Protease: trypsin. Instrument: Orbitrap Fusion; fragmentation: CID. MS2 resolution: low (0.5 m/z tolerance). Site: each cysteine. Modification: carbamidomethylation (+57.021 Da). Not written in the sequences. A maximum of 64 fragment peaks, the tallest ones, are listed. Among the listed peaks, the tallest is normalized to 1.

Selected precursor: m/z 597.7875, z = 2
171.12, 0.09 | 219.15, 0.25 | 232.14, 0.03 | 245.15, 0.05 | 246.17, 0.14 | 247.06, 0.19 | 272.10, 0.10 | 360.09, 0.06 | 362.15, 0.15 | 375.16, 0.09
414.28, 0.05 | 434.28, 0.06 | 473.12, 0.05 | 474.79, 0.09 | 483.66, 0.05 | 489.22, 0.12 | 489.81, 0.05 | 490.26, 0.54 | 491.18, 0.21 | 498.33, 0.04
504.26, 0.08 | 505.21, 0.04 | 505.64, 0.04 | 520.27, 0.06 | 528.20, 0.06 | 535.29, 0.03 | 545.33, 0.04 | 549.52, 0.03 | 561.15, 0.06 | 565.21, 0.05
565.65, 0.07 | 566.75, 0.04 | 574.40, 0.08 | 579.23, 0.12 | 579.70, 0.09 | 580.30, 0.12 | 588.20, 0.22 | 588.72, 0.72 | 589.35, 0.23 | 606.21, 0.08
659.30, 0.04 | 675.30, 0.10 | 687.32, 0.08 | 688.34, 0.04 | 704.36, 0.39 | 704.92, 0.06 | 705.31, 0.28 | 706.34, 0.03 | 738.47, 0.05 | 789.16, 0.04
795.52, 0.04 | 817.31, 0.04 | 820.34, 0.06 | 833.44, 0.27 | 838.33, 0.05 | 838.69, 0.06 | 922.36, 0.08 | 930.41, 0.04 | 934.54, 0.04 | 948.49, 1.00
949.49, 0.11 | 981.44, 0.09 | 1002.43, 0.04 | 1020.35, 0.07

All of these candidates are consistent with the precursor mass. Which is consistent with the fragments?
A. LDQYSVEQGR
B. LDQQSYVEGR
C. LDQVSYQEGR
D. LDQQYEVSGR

Select A (LDQYSVEQGR). Number of matched b and y ions: 10 for A, 4 for B, 6 for C and 4 for D.

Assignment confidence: high, 99%
Marked peaks: 232.14 -> y2 | 360.09 -> y3 | 474.79 -> y8-H2O++ | 483.66 -> y8++ | 489.22 -> y4 | 520.27 -> b4 | 579.23 -> a5 | 588.20 -> y5 | 588.72 -> parent-H2O++ | 675.30 -> y6 | 817.31 -> b7-H2O | 820.34 -> y7-H2O | 838.33 -> y7 | 1002.43 -> b9-H2O | 1020.35 -> b9